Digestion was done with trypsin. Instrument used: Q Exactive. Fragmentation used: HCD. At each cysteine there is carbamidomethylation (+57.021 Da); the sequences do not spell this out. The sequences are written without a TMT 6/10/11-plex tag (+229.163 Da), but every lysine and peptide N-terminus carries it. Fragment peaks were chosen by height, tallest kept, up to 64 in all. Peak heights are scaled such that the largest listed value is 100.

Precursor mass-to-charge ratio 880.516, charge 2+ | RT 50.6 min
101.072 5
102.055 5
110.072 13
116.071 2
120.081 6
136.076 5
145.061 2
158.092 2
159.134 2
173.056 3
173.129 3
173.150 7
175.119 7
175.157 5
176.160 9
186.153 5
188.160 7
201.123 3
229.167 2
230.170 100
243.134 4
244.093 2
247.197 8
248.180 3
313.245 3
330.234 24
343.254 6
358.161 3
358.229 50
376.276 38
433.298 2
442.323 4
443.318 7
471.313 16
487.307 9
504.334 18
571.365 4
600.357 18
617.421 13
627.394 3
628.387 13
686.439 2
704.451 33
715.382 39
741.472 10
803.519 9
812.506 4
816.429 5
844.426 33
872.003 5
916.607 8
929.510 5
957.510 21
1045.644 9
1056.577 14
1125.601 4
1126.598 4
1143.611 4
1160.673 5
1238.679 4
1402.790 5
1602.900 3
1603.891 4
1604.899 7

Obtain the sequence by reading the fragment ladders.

The precursor is at m/z 880.516, its charge is 2+, and its neutral mass is 1759.017 Da.

Starting from water plus a proton (19.018), the y series reads from the C-terminus:
y1 376.276: +357.258 = K(+229.16)
y2 504.334: +128.058 = Q
y3 617.421: +113.087 = L/I
y4 704.451: +87.030 = S
y5 803.519: +99.068 = V
y6 916.607: +113.088 = L/I
y7 1045.644: +129.037 = E
y8 1160.673: +115.029 = D
y10 1402.790: +242.117 = a mass that would fit E + L/I, or N + Q
From the last y ion to the intact peptide (MH+): 357.23 = Q with the terminal +229.16

b ladder as read from the N-terminus, with a proton (1.007) as the base:
b1 358.229: +357.222 = Q with the terminal +229.16
b2 471.313: +113.084 = L/I
b3 600.357: +129.044 = E
b4 715.382: +115.025 = D
b5 844.426: +129.044 = E
b6 957.510: +113.084 = L/I
b7 1056.577: +99.067 = V
b8 1143.611: +87.034 = S
Last b ion to MH+ minus water: 598.40 = a stretch that the mass alone does not identify

The sequence assigned to this spectrum is QLEDELVSLQK, and its computed mass is 1759.013 Da. These steps cannot tell L from I.

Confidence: 0.99
Peak labels:
- cleaved tag, 230.170
- b1, 358.229
- b4, 715.382
- y1, 376.276
- b5, 844.426
- y4, 704.451
- a1, 330.234
- b6, 957.510
- y2, 504.334
- b3, 600.357
- b2, 471.313
- b7, 1056.577
- y3, 617.421
- y7, 1045.644
- y5, 803.519
- y2-NH3, 487.307
- y6, 916.607
- a2, 443.318
- a6, 929.510
- prec-NH3^2+, 872.003
- a5, 816.429
- immonium E, 102.055
- y8, 1160.673
- y10, 1402.790
- immonium Q, 101.072
- b9-H2O, 1238.679
- b8-H2O 13C, 1126.598
- b8, 1143.611
- b8-H2O, 1125.601
- internal LE, 243.134
- internal LED, 358.161
- internal SL, 201.123
- internal SL-CO, 173.129
- y4-H2O, 686.439